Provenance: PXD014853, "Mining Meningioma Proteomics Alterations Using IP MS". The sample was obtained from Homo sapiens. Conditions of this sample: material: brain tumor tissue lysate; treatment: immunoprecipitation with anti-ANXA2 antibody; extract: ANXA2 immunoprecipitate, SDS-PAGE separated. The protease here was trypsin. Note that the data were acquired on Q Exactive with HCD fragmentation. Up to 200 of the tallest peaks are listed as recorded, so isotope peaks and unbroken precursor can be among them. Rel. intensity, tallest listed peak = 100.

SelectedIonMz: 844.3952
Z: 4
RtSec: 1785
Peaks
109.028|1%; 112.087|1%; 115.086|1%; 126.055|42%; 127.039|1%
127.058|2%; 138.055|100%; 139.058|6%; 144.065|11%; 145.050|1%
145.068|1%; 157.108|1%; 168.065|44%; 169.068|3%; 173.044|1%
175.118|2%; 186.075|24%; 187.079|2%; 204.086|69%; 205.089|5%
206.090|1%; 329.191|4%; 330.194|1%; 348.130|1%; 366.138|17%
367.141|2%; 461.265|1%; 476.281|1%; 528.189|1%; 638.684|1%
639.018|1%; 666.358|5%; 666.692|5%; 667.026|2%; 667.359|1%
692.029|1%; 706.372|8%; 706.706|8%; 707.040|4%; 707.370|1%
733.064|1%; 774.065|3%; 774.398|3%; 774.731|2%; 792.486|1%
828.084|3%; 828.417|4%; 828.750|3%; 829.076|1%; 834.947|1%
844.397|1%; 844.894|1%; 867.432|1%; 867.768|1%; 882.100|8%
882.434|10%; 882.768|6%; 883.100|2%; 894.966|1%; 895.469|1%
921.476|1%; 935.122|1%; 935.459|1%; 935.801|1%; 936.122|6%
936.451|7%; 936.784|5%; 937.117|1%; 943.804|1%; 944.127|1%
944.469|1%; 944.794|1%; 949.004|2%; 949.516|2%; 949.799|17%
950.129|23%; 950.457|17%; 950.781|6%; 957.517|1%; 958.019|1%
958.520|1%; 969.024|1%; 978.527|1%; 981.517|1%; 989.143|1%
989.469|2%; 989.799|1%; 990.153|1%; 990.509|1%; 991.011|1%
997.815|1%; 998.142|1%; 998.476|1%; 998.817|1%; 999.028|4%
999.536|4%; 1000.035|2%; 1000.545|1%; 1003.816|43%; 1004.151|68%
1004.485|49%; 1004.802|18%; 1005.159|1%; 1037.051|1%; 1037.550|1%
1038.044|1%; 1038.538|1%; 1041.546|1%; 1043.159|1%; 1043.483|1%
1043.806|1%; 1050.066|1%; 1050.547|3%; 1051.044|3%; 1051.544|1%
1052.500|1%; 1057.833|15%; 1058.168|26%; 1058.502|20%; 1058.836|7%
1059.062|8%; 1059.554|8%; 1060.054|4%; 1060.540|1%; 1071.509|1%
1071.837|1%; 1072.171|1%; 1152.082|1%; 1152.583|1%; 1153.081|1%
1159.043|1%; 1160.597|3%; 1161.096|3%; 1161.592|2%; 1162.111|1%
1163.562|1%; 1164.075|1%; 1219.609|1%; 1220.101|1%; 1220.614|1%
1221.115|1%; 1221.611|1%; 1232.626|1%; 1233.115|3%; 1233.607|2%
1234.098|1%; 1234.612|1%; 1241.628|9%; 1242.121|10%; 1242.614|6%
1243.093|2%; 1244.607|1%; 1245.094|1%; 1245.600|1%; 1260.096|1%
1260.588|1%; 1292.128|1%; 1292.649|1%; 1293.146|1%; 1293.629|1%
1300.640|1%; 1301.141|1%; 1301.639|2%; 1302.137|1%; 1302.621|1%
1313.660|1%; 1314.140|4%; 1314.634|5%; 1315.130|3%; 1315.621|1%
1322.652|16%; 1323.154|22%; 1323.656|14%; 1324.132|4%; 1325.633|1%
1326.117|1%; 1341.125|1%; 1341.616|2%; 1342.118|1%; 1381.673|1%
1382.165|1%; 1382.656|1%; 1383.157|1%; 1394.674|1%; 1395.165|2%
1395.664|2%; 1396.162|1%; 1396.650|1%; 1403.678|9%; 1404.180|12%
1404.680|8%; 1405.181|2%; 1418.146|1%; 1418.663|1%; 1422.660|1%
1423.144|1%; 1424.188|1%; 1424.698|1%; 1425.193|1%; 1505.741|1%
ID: unknown
Observed mass: 3373.552 Da